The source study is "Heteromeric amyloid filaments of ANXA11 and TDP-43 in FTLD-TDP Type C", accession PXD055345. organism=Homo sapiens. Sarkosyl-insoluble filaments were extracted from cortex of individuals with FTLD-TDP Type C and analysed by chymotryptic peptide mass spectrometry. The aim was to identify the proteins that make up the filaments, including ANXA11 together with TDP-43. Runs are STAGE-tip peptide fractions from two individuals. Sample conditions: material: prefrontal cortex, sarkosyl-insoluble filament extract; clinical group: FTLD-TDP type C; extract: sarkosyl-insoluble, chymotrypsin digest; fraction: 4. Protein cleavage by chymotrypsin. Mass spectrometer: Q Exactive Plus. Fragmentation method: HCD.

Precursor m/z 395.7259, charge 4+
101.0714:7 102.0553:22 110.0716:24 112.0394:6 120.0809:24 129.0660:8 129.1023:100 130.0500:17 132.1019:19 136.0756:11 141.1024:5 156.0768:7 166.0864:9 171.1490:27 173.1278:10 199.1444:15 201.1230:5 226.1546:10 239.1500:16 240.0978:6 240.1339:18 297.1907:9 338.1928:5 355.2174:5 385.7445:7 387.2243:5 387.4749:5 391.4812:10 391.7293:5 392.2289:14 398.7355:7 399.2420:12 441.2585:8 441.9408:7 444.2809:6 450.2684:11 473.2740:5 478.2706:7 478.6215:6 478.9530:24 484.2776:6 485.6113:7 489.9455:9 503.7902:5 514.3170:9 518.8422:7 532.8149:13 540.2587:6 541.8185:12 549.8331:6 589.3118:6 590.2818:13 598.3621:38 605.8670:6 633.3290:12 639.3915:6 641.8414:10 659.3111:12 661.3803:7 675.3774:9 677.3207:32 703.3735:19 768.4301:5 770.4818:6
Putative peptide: VVVSGNEVSHKPKSL
Est. probability: 90%
Elemental formula: C69H118N20O22
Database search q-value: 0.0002
Observed mass: 1578.874 Da
Residues the ladder does not order: S4-V8, H10-K11, P12-S14
Fragment assignments:
102.0553 → immonium E
110.0716 → immonium H
132.1019 → y1
171.1490 → a2
199.1444 → b2
201.1230 → y2-H2O
355.2174 → y6(2+)
398.7355 → y7(2+)
444.2809 → y4
503.7902 → y9-H2O(2+)
633.3290 → y12-NH3(2+)
641.8414 → y12(2+)